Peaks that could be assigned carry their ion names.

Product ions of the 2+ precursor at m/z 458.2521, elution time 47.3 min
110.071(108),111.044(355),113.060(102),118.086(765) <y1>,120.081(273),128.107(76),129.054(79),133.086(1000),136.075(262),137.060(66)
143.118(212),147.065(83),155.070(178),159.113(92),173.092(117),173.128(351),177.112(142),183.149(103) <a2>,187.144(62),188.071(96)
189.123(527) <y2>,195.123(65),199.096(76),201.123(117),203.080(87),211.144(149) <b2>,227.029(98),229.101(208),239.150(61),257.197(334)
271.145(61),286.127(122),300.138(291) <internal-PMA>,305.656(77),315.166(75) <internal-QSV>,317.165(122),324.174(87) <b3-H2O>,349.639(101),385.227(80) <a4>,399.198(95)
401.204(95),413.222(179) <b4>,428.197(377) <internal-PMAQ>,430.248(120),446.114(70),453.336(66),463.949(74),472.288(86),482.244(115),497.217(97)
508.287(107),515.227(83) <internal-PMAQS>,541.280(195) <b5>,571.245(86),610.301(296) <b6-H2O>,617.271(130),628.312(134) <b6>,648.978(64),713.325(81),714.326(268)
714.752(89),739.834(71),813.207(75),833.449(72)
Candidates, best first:
* LPMAQSVAV (confident)
PTMs: none
Bond coverage: 6 of 8
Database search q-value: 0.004
From protein: DAZ-associated protein 2 (DAZAP2, Q15038)
Location: 72-80
Taxon: Homo sapiens
Order not shown by the fragments: L1-P2, M3-A4

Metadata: The sample was prepared from Homo sapiens. Sample details: material: lung tumor tissue; clinical group: non-small cell lung carcinoma; extract: MHC class I immunoprecipitation (W6/32), eluted peptides. No enzymatic digestion preceded the measurement of these peptides. Instrument: orbitrap.